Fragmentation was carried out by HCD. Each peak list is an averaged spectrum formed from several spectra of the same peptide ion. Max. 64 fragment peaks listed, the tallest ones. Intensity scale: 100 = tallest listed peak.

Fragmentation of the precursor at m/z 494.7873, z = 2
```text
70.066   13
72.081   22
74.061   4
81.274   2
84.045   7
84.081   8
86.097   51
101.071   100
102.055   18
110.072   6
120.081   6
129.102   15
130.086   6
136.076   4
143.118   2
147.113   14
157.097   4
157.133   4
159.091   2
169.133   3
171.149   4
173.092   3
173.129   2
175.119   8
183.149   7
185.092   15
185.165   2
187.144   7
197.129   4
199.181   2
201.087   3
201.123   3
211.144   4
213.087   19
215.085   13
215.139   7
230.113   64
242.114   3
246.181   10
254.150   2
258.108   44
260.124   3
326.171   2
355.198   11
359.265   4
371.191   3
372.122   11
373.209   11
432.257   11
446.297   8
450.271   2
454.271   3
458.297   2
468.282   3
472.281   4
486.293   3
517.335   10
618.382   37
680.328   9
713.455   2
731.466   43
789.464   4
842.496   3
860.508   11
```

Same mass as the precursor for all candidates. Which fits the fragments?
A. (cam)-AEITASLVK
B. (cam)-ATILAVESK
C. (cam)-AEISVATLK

The peptide is (cam)-AEITASLVK (A).

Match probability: 0.90
Alternative assignments: AE(cam)ITASLVK, probability 0.10
Fragment assignments, assuming the first:
a1	101.071
a2	230.113
immonium L/I	86.097
b2	258.108
y7	731.466
y6	618.382
immonium V	72.081
immonium E	102.055
y1-H2O	129.102
y1	147.113
y8	860.508
internal ITAS	373.209
y2	246.181
y5	517.335
immonium K-NH3	84.081
y4	446.297
y4-NH3^2+	215.139
immonium E-H2O	84.045
y1-NH3	130.086
y3	359.265
immonium T	74.061
internal SL	201.123
internal TA	173.092
internal TAS	260.124
b3	371.191
y8-H2O	842.496
internal TAS-H2O	242.114
internal SL-CO	173.129
y7-H2O	713.455